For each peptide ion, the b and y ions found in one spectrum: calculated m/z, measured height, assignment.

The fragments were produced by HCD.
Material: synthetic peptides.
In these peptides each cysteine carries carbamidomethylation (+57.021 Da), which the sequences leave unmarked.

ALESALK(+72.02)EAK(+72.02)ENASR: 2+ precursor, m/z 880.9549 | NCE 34
175.1190 23 y1
185.1284 38 b2
262.1510 15 y2
314.1711 10 b3
333.1881 7 y3
401.2031 17 b4
447.2310 25 y4
472.2402 12 b5
576.2736 26 y5
776.3897 31 y6
785.4404 4 b7
847.4268 59 y7
976.4694 100 y8
1176.5854 94 y9
1289.6696 57 y10
1360.7067 21 y11
1447.7388 22 y12
1576.7812 7 y13

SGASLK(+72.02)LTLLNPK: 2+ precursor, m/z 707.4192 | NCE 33
145.0608 24 b2
147.1128 9 y1
216.0979 27 b3
244.1656 61 y2
303.1299 20 b4
358.2085 51 y3
416.2140 15 b5
471.2926 22 y4
472.2766 2 b9 2+
499.8159 6 y8 2+
556.3579 4 y9 2+
584.3766 22 y5
616.3301 9 b6
685.4243 70 y6
729.4141 3 b7
798.5084 100 y7
830.4618 5 b8
943.5459 2 b9
998.6245 85 y8
1056.6299 1 b10
1111.7085 26 y9
1198.7406 15 y10
1269.7777 2 y11

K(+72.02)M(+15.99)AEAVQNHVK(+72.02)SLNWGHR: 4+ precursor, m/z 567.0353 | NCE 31
175.1190 100 y1
278.1429 14 y4 2+
312.1779 35 y2
335.1644 11 y5 2+
348.1588 20 b2
359.6756 1 b6 2+
369.1993 65 y3
419.1959 36 b3
435.2225 22 y7 2+
495.2452 17 b12 3+
548.2385 11 b4
549.6218 9 y13 3+
555.2786 67 y4
573.3009 13 y14 3+
584.8147 1 y9 2+
598.7900 7 b10 2+
619.2756 25 b5
653.3442 25 y10 2+
669.3216 33 y5
698.8481 7 b11 2+
710.3657 16 y11 2+
742.3641 73 b12 2+
774.3950 13 y12 2+
782.4056 2 y6
798.9061 4 b13 2+
823.9291 18 y13 2+
846.4026 4 b7
855.9276 4 b14 2+
859.4477 30 y14 2+
869.4377 1 y7
923.9690 8 y15 2+
1196.5729 3 b10

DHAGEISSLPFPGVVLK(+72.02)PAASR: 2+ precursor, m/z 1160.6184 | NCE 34
175.1190 9 y1
253.0931 55 b2
262.1510 1 y2
324.1302 32 b3
333.1881 3 y3
381.1517 14 b4
404.2252 1 y4
501.2780 28 y5
510.1943 44 b5
623.2784 23 b6
701.3940 8 y6
710.3104 9 b7
797.3424 6 b8
814.4781 8 y7
910.4265 6 b9
913.5466 7 y8
1007.4792 1 b10
1012.6149 2 y9
1069.6365 4 y10
1154.5476 2 b11
1166.6892 33 y11
1313.7576 5 y12
1407.6903 1 b14
1410.8103 100 y13
1523.8944 10 y14
1610.9265 12 y15
1697.9585 21 y16
1811.0426 9 y17
1940.0851 2 y18
1997.1066 5 y19

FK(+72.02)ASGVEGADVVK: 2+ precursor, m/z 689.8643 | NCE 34
147.1128 10 y1
246.1812 7 y2
345.2496 7 y3
348.1918 49 b2
359.1925 3 y7 2+
419.2289 21 b3
424.7111 1 b8 2+
460.2296 3 b9 2+
460.2766 10 y4
506.2609 1 b4
531.3137 3 y5
563.2824 1 b5
588.3351 18 y6
616.3301 2 y12 2+
662.3508 2 b6
717.3777 16 y7
791.3934 1 b7
816.4462 5 y8
848.4149 1 b8
873.4677 20 y9
960.4996 47 y10
1031.5367 100 y11
1034.4789 2 b10
1231.6528 3 y12

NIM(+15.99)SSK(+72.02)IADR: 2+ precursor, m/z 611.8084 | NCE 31
175.1190 81 y1
228.1343 54 b2
290.1459 16 y2
337.6952 2 y5 2+
361.1830 33 y3
375.1697 26 b3
381.2112 2 y6 2+
424.7272 1 y7 2+
462.2017 7 b4
467.2391 2 b8 2+
474.2671 32 y4
498.2449 13 y8 2+
554.7870 4 y9 2+
674.3832 16 y5
749.3498 6 b6
761.4152 39 y6
848.4472 100 y7
862.4339 1 b7
933.4710 6 b8
995.4826 100 y8
1108.5667 1 y9

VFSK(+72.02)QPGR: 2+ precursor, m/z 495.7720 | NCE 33
175.1190 5 y1
232.1404 3 y2
247.1441 11 b2
329.1876 33 y5 2+
329.1932 33 y3
334.1761 1 b3
372.7036 3 y6 2+
446.2378 4 y7 2+
457.2518 19 y4
657.3679 15 y5
744.3999 100 y6
891.4683 22 y7

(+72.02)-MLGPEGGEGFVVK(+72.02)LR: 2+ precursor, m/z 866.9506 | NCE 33
175.1190 21 y1
288.2030 19 y2
488.3191 35 y3
587.3875 29 y4
680.3670 48 y12 2+
686.4559 23 y5
708.8777 20 y13 2+
765.4197 7 y14 2+
833.5244 11 y6
890.5458 56 y7
1019.5884 20 y8
1076.6099 32 y9
1133.6313 100 y10
1262.6740 19 y11
1359.7267 60 y12
1416.7482 23 y13
1529.8323 11 y14

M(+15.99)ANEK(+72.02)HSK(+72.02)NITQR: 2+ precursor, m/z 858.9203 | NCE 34
175.1190 27 y1
219.0798 20 b2
303.1775 10 y2
333.1227 10 b3
404.2252 25 y3
462.1653 11 b4
528.2833 23 y8 2+
631.3522 12 y5
749.8840 13 y11 2+
785.4026 10 y12 2+
799.3403 9 b6
831.4683 23 y6
918.5003 91 y7
1055.5592 100 y8
1255.6753 22 y9
1384.7179 10 y10

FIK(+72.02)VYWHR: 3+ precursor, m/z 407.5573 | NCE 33
175.1190 70 y1
261.1598 6 b2
312.1779 40 y2
331.1639 3 y4 2+
461.2758 24 b3
480.7561 10 y6 2+
498.2572 55 y3
661.3205 100 y4
760.3889 65 y5
960.5050 14 y6

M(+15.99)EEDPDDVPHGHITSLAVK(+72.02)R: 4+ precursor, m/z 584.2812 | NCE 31
175.1190 37 y1
237.6554 5 y3 2+
249.1571 1 y6 3+
273.1739 8 y4 2+
277.0853 18 b2
329.7159 6 y5 2+
375.2350 22 y2
406.1279 12 b3
423.7558 3 y7 2+
474.3035 38 y3
521.1548 28 b4
530.5561 5 b14 3+
545.3406 100 y4
605.3234 27 y16 3+
618.2076 1 b5
643.6656 2 y17 3+
645.8675 10 y11 2+
658.4246 22 y5
688.2646 14 b12 2+
694.3939 49 y12 2+
743.9281 6 y13 2+
744.8066 4 b13 2+
745.4567 39 y6
795.3304 1 b14 2+
801.4415 4 y14 2+
838.8465 1 b15 2+
846.5043 18 y7
848.2615 11 b7
858.9550 9 y15 2+
895.3885 1 b16 2+
907.4814 11 y16 2+
930.9070 1 b17 2+
947.3299 9 b8
959.5884 6 y8
1096.6473 3 y9
1153.6688 7 y10
1181.4415 3 b10

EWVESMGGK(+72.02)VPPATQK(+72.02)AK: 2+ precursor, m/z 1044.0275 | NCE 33
147.1128 3 y1
218.1499 2 y2
316.1292 11 b2
415.1976 5 b3
418.2660 5 y3
544.2402 1 b4
546.3246 2 y4
647.3723 6 y5
718.4094 2 y6
815.4622 9 y7
912.5149 100 y8
1011.5833 12 y9
1076.4717 2 b9
1268.7208 2 y11
1325.7423 7 y12
1456.7828 3 y13
1543.8148 3 y14